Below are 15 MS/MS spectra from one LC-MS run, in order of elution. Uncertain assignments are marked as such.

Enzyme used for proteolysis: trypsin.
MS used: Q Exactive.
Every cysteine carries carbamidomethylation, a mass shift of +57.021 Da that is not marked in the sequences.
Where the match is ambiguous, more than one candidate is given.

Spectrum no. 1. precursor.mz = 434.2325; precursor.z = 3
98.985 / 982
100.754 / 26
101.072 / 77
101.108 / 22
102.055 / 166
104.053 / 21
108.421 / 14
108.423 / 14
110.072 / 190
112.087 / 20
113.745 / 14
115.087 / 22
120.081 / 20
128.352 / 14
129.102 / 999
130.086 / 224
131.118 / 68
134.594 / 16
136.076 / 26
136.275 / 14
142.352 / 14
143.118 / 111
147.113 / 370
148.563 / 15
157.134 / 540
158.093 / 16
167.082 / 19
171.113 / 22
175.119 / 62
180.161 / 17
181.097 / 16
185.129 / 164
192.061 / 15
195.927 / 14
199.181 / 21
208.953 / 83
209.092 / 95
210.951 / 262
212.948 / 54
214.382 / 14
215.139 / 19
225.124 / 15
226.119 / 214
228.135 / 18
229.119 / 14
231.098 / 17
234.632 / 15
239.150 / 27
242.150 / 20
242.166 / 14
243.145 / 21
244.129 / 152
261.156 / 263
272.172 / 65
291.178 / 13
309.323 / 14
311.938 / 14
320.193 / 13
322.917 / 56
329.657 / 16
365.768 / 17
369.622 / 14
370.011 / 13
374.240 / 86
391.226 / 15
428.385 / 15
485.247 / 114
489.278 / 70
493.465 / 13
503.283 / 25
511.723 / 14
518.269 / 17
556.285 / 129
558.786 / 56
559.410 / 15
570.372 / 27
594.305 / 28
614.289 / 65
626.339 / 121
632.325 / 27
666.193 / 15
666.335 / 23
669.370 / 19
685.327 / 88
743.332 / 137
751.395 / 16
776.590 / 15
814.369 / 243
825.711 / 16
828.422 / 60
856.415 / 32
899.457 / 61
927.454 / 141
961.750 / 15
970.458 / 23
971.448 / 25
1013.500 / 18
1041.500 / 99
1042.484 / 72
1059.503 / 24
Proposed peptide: IFIADETHLNK (weak); alternatively RLAEVNDELNK (very weak)
The fragments do not clearly separate these candidates.
Matched peaks, taking the likeliest candidate: [(101.108, "immonium K"), (102.055, "immonium E"), (110.072, "immonium H"), (120.081, "immonium F"), (129.102, "y(1)-H2O"), (130.086, "y(1)-NH3"), (147.113, "y(1)"), (243.145, "b(2)-H2O"), (244.129, "y(2)-NH3"), (261.156, "b(2)"), (374.240, "b(3)"), (594.305, "y(10)²⁺"), (856.415, "y(7)"), (899.457, "a(8)"), (927.454, "b(8)")]

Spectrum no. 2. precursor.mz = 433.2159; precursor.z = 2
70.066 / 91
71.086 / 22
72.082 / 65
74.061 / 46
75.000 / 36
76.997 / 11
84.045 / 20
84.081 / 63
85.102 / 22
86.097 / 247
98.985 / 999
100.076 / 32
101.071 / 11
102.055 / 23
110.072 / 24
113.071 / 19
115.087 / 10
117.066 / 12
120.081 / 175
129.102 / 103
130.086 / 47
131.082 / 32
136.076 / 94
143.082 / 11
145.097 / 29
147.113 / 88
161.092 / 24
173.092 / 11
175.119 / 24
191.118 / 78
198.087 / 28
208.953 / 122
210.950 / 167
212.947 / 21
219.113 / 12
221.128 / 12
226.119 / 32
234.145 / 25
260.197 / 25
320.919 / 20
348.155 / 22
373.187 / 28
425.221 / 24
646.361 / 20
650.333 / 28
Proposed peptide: GSAPQFMK (weak)
Matched peaks: [(70.066, "immonium P"), (84.045, "immonium Q-NH3"), (84.081, "immonium K-NH3"), (101.071, "immonium Q"), (117.066, "a(2)"), (120.081, "immonium F"), (129.102, "y(1)-H2O"), (130.086, "y(1)-NH3"), (147.113, "y(1)"), (198.087, "b(3)-H2O"), (425.221, "y(3)"), (650.333, "y(5)")]

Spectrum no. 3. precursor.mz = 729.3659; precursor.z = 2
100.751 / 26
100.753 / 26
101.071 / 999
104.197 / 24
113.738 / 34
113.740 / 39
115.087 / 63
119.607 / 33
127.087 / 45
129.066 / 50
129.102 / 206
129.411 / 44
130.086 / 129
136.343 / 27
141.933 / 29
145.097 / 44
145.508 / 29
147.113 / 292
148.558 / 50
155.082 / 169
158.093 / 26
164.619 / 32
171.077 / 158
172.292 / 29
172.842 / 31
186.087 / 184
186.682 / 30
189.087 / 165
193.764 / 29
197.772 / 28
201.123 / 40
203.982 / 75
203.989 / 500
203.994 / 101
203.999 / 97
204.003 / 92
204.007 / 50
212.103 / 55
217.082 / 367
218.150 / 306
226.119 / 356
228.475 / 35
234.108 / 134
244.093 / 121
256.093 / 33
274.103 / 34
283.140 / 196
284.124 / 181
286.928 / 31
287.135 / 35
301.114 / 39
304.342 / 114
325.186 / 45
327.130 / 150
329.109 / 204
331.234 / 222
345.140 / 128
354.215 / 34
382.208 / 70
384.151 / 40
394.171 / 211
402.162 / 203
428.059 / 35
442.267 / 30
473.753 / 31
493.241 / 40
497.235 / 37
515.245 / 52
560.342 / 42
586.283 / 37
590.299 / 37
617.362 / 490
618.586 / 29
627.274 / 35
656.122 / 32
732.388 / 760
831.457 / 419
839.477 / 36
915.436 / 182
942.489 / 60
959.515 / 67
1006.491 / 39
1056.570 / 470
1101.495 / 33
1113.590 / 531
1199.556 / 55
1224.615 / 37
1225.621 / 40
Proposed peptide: unknown

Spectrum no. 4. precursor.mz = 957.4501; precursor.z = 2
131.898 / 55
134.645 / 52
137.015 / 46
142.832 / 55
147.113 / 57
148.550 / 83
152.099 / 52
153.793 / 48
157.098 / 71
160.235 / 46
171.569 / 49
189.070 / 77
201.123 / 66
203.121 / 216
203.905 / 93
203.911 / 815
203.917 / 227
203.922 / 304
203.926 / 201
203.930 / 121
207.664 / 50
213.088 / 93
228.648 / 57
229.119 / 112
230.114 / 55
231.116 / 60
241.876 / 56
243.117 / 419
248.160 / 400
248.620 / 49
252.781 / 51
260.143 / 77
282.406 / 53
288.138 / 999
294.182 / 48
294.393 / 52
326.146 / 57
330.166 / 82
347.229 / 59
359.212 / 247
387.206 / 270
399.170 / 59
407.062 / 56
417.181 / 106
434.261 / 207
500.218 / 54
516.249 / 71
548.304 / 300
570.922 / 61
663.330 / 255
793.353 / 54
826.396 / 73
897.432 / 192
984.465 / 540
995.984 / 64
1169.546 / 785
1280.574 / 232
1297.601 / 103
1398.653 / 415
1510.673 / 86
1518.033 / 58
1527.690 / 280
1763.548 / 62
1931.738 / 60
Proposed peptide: not identified

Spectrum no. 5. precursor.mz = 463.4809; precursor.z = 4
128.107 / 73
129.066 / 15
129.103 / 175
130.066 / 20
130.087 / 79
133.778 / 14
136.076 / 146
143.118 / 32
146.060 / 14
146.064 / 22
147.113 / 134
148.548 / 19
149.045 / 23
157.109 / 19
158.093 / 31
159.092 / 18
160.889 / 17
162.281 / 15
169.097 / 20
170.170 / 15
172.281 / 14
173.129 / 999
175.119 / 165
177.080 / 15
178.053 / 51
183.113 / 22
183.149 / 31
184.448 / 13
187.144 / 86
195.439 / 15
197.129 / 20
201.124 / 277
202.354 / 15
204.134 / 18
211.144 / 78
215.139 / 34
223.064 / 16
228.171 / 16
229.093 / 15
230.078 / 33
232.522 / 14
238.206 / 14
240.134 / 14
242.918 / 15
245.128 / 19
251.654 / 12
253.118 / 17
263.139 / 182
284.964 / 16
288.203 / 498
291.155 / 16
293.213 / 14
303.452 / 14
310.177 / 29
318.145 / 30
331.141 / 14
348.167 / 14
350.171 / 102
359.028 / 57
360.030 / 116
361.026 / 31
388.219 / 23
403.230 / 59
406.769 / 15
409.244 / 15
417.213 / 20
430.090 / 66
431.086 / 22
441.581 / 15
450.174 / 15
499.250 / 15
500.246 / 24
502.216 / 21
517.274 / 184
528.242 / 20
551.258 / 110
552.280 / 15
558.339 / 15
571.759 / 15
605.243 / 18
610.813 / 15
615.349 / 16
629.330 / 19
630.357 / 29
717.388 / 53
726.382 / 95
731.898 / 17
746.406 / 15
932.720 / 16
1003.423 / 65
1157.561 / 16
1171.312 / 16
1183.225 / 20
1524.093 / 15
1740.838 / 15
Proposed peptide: TVEGSGHHESISINDLR (strong)
Theoretical neutral mass: 1849.8919 Da
Bonds covered: 7 of 16
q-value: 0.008
Matched peaks: [(157.109, "y(1)-H2O"), (158.093, "y(1)-NH3"), (173.129, "a(2)"), (175.119, "y(1)"), (183.113, "b(2)-H2O"), (201.124, "b(2)"), (230.078, "int(ND)"), (288.203, "y(2)"), (403.230, "y(3)"), (500.246, "y(4)-NH3"), (502.216, "b(10)-H2O²⁺"), (517.274, "y(4)"), (630.357, "y(5)"), (717.388, "y(6)"), (1003.423, "b(10)-H2O")]

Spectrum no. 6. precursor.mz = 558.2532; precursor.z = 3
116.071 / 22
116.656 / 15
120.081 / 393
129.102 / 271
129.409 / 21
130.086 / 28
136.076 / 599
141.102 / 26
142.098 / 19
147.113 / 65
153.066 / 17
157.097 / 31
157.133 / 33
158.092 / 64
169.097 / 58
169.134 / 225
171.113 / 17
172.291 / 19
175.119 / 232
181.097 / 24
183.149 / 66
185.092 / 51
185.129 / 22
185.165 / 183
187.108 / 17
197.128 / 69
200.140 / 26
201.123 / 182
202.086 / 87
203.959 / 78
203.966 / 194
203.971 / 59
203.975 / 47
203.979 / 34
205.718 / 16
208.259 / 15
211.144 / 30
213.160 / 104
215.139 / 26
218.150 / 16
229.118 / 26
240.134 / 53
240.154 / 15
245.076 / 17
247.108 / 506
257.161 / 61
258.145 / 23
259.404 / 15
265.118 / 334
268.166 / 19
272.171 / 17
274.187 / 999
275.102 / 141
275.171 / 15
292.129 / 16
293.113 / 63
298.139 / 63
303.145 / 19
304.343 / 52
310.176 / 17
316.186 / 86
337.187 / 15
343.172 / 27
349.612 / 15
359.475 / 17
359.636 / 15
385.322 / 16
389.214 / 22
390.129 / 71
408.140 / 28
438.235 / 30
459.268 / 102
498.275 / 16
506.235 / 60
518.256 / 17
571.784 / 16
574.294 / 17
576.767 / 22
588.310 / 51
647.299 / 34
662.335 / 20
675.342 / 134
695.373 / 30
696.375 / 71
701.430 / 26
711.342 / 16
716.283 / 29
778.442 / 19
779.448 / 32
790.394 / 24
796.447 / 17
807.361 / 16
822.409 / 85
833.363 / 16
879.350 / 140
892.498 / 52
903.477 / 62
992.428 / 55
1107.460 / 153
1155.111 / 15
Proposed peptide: EYDIYRADEEDVR (very strong)
Theoretical neutral mass: 1671.7376 Da
Bonds covered: 9 of 12
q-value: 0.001
Matched peaks: [(136.076, "immonium Y"), (158.092, "y(1)-NH3"), (175.119, "y(1)"), (257.161, "y(2)-NH3"), (265.118, "a(2)"), (274.187, "y(2)"), (275.102, "b(2)-H2O"), (293.113, "b(2)"), (343.172, "int(RAD)"), (389.214, "y(3)"), (390.129, "b(3)-H2O"), (408.140, "b(3)"), (506.235, "int(YRAD)"), (518.256, "y(4)"), (576.767, "y(9)²⁺"), (647.299, "y(5)"), (833.363, "y(7)")]

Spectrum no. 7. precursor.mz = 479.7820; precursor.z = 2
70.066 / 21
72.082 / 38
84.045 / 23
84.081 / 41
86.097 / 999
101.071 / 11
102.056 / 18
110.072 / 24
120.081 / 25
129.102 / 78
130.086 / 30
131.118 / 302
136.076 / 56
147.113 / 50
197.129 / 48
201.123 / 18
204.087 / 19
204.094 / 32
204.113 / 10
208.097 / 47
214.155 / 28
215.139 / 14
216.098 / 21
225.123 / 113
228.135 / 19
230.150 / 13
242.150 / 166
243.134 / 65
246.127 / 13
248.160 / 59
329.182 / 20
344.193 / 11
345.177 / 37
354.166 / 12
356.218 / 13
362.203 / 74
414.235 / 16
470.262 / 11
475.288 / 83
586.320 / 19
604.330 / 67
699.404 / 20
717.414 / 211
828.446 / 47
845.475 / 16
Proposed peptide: LQLELNTK (very strong)
Theoretical neutral mass: 957.5495 Da
Bonds covered: 7 of 7
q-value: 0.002
Matched peaks: [(84.045, "immonium E-H2O"), (84.081, "immonium K-NH3"), (86.097, "immonium L/I"), (101.071, "immonium Q"), (102.056, "immonium E"), (129.102, "y(1)-H2O"), (130.086, "y(1)-NH3"), (147.113, "y(1)"), (214.155, "a(2)"), (215.139, "int(LE-CO)"), (216.098, "int(NT)"), (225.123, "b(2)-NH3"), (228.135, "int(LN)"), (230.150, "y(2)-H2O"), (242.150, "b(2)"), (243.134, "int(LE)"), (248.160, "y(2)"), (329.182, "int(LNT)"), (344.193, "y(3)-H2O"), (345.177, "y(3)-NH3"), (356.218, "int(LEL)"), (362.203, "y(3)"), (414.235, "y(7)-H2O²⁺"), (470.262, "int(LELN)"), (475.288, "y(4)"), (586.320, "y(5)-H2O"), (604.330, "y(5)"), (699.404, "y(6)-H2O"), (717.414, "y(6)"), (828.446, "y(7)-NH3"), (845.475, "y(7)")]

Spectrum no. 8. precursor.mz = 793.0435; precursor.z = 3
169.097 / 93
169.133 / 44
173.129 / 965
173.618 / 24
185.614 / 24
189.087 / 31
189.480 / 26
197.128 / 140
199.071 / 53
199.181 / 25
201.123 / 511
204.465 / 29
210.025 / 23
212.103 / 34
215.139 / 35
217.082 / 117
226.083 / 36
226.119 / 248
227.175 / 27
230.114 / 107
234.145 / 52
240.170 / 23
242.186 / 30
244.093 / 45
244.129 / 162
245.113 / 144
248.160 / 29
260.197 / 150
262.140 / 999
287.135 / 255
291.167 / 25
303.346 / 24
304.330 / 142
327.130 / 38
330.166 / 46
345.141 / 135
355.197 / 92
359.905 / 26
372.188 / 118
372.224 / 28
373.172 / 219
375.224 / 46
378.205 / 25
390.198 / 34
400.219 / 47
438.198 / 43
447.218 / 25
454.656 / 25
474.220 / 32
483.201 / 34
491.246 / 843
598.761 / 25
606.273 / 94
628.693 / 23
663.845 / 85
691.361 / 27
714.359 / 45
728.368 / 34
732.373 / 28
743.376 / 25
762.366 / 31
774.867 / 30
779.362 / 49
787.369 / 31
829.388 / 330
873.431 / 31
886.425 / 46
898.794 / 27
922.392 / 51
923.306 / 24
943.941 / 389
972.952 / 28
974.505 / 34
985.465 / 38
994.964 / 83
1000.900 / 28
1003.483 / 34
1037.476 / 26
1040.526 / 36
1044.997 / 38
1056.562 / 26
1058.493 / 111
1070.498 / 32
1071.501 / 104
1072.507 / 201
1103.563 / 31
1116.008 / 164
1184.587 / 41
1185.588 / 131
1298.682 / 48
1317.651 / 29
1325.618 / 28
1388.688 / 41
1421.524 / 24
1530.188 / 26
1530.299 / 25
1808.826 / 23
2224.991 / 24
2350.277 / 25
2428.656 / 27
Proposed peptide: SLEPMRDLIRDECGVDTQDK (very strong)
Theoretical neutral mass: 2376.1050 Da
Bonds covered: 12 of 19
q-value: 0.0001
Matched peaks: [(173.129, "a(2)"), (189.087, "int(DT-CO)"), (199.071, "int(DT-H2O)"), (199.181, "int(LI-CO)"), (201.123, "b(2)"), (212.103, "int(TQ-H2O)"), (217.082, "int(DT)"), (227.175, "int(LI)"), (230.114, "int(TQ)"), (244.093, "int(QD)"), (244.129, "y(2)-H2O"), (245.113, "y(2)-NH3"), (262.140, "y(2)"), (327.130, "int(DTQ-H2O)"), (330.166, "b(3)"), (345.141, "int(DTQ)"), (372.188, "y(3)-H2O"), (373.172, "y(3)-NH3"), (390.198, "y(3)"), (474.220, "y(4)-NH3"), (491.246, "y(4)"), (606.273, "y(5)"), (663.845, "b(11)²⁺"), (714.359, "b(6)"), (728.368, "b(12)²⁺"), (762.366, "y(7)"), (774.867, "y(13)²⁺"), (787.369, "p-NH3³⁺"), (829.388, "b(7)"), (886.425, "b(15)²⁺"), (922.392, "y(8)"), (943.941, "b(16)²⁺"), (985.465, "b(17)-H2O²⁺"), (1058.493, "b(18)²⁺"), (1116.008, "b(19)²⁺")]

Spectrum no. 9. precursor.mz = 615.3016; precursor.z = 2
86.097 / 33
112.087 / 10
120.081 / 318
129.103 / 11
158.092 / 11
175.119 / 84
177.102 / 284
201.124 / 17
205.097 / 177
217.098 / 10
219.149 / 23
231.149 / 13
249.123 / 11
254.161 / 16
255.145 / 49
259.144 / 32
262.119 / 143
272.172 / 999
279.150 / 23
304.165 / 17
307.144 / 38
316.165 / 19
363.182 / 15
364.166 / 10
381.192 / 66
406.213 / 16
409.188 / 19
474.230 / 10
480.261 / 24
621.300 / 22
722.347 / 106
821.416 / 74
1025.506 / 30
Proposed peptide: none found

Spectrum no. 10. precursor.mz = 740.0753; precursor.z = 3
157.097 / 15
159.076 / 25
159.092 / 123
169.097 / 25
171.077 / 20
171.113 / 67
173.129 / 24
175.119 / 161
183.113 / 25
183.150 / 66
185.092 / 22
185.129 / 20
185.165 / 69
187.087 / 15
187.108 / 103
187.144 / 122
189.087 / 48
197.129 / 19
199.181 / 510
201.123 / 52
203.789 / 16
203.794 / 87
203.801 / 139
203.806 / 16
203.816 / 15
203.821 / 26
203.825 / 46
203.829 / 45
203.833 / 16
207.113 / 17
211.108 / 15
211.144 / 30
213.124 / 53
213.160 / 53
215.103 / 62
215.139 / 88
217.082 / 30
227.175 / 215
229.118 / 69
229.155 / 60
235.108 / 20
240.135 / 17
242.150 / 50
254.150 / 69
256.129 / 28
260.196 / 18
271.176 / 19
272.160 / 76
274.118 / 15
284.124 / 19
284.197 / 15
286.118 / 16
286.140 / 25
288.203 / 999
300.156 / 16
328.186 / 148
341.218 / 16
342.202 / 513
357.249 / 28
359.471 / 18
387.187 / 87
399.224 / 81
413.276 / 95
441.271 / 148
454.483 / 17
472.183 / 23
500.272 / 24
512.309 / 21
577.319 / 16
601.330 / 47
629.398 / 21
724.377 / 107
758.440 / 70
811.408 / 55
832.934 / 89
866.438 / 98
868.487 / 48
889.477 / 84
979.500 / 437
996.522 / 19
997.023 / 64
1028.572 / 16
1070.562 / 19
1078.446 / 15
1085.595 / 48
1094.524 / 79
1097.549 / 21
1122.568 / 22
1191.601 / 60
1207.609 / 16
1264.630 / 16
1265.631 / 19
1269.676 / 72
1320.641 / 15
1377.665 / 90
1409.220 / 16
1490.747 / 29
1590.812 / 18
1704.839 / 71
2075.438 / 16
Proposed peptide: unassigned

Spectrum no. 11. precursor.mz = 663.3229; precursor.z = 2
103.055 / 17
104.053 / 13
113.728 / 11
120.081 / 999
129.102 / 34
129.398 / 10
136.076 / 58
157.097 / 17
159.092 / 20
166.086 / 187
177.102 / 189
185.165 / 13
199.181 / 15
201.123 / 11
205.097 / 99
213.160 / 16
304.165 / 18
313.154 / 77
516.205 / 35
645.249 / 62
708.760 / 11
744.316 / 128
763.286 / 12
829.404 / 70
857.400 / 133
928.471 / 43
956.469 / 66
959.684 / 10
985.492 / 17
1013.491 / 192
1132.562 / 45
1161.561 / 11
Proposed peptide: SGQGEGRRQGFF (weak)
Matched peaks: [(120.081, "immonium F"), (166.086, "y(1)"), (177.102, "int(GF-CO)"), (205.097, "int(GF)"), (313.154, "y(2)"), (516.205, "b(6)"), (928.471, "a(9)"), (956.469, "b(9)"), (985.492, "a(10)"), (1013.491, "b(10)")]

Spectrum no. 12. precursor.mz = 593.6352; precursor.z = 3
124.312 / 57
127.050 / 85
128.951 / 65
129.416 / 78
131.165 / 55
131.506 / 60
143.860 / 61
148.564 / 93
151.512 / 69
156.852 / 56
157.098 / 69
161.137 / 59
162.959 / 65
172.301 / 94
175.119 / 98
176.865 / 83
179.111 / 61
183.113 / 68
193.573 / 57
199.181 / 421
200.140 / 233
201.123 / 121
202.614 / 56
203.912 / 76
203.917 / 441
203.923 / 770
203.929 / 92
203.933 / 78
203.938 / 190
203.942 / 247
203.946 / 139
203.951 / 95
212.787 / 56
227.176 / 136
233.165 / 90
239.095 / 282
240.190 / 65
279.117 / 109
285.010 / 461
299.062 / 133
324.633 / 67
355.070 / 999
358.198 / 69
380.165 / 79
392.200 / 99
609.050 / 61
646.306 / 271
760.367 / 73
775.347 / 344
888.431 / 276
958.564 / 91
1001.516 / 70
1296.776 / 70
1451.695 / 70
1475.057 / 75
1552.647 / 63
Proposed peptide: unidentified

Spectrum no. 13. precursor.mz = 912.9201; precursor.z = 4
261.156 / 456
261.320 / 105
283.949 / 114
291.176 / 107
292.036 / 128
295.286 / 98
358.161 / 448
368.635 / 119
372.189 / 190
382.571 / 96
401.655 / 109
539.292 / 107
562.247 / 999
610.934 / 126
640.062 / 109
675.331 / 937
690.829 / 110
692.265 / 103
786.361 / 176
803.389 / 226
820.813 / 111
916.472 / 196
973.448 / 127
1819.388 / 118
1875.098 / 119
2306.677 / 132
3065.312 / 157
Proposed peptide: DEIISMFHPEESPHMFDVVSEEFLQLGDENK (weak)
Matched peaks: [(261.156, "y(2)"), (358.161, "b(3)"), (372.189, "y(3)-H2O"), (562.247, "y(5)"), (675.331, "y(6)"), (786.361, "y(7)-NH3"), (803.389, "y(7)"), (916.472, "y(8)"), (973.448, "b(8)")]

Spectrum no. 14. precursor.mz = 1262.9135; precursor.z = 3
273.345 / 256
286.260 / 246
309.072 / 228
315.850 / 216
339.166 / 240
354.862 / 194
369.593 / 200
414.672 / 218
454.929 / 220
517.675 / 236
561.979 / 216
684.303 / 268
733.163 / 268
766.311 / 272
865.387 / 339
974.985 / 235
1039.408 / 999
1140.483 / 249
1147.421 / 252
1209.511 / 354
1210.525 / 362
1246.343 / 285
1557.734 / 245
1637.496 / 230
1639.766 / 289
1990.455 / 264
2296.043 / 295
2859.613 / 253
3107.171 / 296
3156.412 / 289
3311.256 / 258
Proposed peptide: M[+15.9949]DVPPGAPCPTAPEQPNCLVALFVAVGTDYHCMR (weak)
Matched peaks: [(684.303, "b(7)"), (766.311, "y(5)"), (1039.408, "y(8)"), (1209.511, "y(10)"), (1210.525, "b(12)"), (1639.766, "y(14)"), (3156.412, "y(28)-H2O")]

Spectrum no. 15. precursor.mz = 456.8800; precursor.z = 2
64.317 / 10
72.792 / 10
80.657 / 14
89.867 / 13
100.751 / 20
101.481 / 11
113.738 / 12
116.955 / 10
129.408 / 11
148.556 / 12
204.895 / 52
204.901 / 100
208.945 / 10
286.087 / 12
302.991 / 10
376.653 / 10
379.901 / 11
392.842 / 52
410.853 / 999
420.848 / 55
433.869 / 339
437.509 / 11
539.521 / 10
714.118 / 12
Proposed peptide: not identified